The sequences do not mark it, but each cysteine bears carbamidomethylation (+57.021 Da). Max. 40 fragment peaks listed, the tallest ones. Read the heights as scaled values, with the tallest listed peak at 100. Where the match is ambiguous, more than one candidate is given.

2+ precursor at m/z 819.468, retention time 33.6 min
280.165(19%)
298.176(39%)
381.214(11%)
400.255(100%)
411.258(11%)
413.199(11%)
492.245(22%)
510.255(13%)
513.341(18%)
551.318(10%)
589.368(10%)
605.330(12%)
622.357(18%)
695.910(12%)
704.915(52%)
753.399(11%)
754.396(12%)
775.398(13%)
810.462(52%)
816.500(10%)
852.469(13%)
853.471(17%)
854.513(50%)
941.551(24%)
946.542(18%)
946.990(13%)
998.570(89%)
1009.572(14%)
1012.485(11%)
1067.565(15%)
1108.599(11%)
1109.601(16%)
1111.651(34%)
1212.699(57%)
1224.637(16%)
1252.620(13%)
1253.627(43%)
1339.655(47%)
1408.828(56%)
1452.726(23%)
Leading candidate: QTPVTLGSPLMLPVGK
Confidence: 99%
Mods: none | Chemical formula: C74H128N18O21S | Backbone bonds with an ion: 8 of 15 | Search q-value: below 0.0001 | Protein's organism: Myxococcus xanthus
Assigned peaks:
280.165(19%) internal TPV-18
298.176(39%) internal TPV
381.214(11%) none
400.255(100%) y4
411.258(11%) internal PVTL
413.199(11%) none
492.245(22%) none
510.255(13%) b5-17
513.341(18%) y5
551.318(10%) none
589.368(10%) none
605.330(12%) none
622.357(18%) b6-18
695.910(12%) y14-18^2
704.915(52%) y14^2
753.399(11%) none
754.396(12%) none
775.398(13%) none
810.462(52%) precursor-18^2
816.500(10%) none
852.469(13%) none
853.471(17%) none
854.513(50%) y8
941.551(24%) y9
946.542(18%) none
946.990(13%) none
998.570(89%) y10
1009.572(14%) none
1012.485(11%) none
1067.565(15%) none
1108.599(11%) none
1109.601(16%) none
1111.651(34%) y11
1212.699(57%) y12
1224.637(16%) none
1252.620(13%) none
1253.627(43%) none
1339.655(47%) none
1408.828(56%) y14
1452.726(23%) none

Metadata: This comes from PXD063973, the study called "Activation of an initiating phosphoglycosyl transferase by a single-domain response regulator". In terms of species, the sample is from Myxococcus xanthus DK 1622. Sample conditions: strain: DK1622 background; material: cells. Digestion: trypsin. How were the spectra acquired? On Orbitrap Exploris 480, using HCD.